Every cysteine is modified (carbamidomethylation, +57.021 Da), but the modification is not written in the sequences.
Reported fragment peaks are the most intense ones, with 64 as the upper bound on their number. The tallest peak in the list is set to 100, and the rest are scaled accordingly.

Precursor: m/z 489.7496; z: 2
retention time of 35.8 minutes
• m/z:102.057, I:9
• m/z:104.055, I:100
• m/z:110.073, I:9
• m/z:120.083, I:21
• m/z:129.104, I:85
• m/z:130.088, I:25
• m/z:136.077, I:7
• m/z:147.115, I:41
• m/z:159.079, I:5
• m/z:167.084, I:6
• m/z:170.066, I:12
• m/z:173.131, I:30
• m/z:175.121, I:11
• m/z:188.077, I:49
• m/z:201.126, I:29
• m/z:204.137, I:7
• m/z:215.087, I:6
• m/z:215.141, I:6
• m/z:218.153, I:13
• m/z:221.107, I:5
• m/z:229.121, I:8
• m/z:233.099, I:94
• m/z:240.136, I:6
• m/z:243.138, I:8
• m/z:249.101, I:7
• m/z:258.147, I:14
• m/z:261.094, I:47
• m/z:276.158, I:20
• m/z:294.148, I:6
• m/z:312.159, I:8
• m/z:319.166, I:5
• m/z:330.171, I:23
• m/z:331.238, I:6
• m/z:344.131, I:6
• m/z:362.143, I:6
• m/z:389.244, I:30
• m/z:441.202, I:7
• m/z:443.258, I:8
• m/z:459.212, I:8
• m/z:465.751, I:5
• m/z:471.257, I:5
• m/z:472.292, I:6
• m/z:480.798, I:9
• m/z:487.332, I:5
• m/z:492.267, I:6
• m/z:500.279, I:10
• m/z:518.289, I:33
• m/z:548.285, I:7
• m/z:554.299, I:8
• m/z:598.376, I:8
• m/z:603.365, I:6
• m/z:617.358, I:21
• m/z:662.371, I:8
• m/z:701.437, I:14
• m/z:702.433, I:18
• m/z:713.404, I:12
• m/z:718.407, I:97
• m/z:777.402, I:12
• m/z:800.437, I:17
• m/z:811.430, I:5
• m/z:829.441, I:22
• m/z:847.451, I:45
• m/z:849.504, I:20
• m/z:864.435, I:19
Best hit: METVELEK, 0.99
PTMs: none
Elemental formula: C41H71N9O16S
Calculated monoisotopic mass: 977.4739 Da
Explained intensity: 69%
Cleavages seen: 7 of 7
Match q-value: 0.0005
Species: Carnobacterium divergens
Neutral mass: 977.485 Da
Order not fixed by the main ion series: none
Fragment annotation:
• m/z:102.057, I:9, ion:immonium E
• m/z:104.055, I:100, ion:immonium M
• m/z:110.073, I:9, ion:unassigned
• m/z:120.083, I:21, ion:unassigned
• m/z:129.104, I:85, ion:y1-H2O
• m/z:130.088, I:25, ion:y1-NH3
• m/z:136.077, I:7, ion:unassigned
• m/z:147.115, I:41, ion:y1
• m/z:159.079, I:5, ion:unassigned
• m/z:167.084, I:6, ion:unassigned
• m/z:170.066, I:12, ion:unassigned
• m/z:173.131, I:30, ion:internal-TV-CO
• m/z:175.121, I:11, ion:unassigned
• m/z:188.077, I:49, ion:unassigned
• m/z:201.126, I:29, ion:internal-TV
• m/z:204.137, I:7, ion:unassigned
• m/z:215.087, I:6, ion:unassigned
• m/z:215.141, I:6, ion:internal-EL-CO
• m/z:218.153, I:13, ion:unassigned
• m/z:221.107, I:5, ion:unassigned
• m/z:229.121, I:8, ion:internal-VE
• m/z:233.099, I:94, ion:a2
• m/z:240.136, I:6, ion:unassigned
• m/z:243.138, I:8, ion:internal-EL
• m/z:249.101, I:7, ion:unassigned
• m/z:258.147, I:14, ion:y2-H2O
• m/z:261.094, I:47, ion:b2
• m/z:276.158, I:20, ion:y2
• m/z:294.148, I:6, ion:unassigned
• m/z:312.159, I:8, ion:internal-ETV-H2O
• m/z:319.166, I:5, ion:unassigned
• m/z:330.171, I:23, ion:internal-ETV
• m/z:331.238, I:6, ion:unassigned
• m/z:344.131, I:6, ion:b3-H2O
• m/z:362.143, I:6, ion:b3
• m/z:389.244, I:30, ion:y3
• m/z:441.202, I:7, ion:unassigned
• m/z:443.258, I:8, ion:internal-TVEL
• m/z:459.212, I:8, ion:internal-ETVE
• m/z:465.751, I:5, ion:unassigned
• m/z:471.257, I:5, ion:unassigned
• m/z:472.292, I:6, ion:unassigned
• m/z:480.798, I:9, ion:unassigned
• m/z:487.332, I:5, ion:unassigned
• m/z:492.267, I:6, ion:unassigned
• m/z:500.279, I:10, ion:y4-H2O
• m/z:518.289, I:33, ion:y4
• m/z:548.285, I:7, ion:unassigned
• m/z:554.299, I:8, ion:unassigned
• m/z:598.376, I:8, ion:unassigned
• m/z:603.365, I:6, ion:unassigned
• m/z:617.358, I:21, ion:y5
• m/z:662.371, I:8, ion:unassigned
• m/z:701.437, I:14, ion:unassigned
• m/z:702.433, I:18, ion:unassigned
• m/z:713.404, I:12, ion:unassigned
• m/z:718.407, I:97, ion:y6
• m/z:777.402, I:12, ion:unassigned
• m/z:800.437, I:17, ion:unassigned
• m/z:811.430, I:5, ion:unassigned
• m/z:829.441, I:22, ion:y7-H2O
• m/z:847.451, I:45, ion:y7
• m/z:849.504, I:20, ion:unassigned
• m/z:864.435, I:19, ion:unassigned

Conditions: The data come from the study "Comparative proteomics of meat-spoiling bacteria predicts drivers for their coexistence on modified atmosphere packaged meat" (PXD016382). Sample details: material: bacterial cells; medium: meat simulation medium; time: exponential growth phase. The peptides result from digestion with trypsin. Run on Q Exactive HF-X, fragmented with HCD.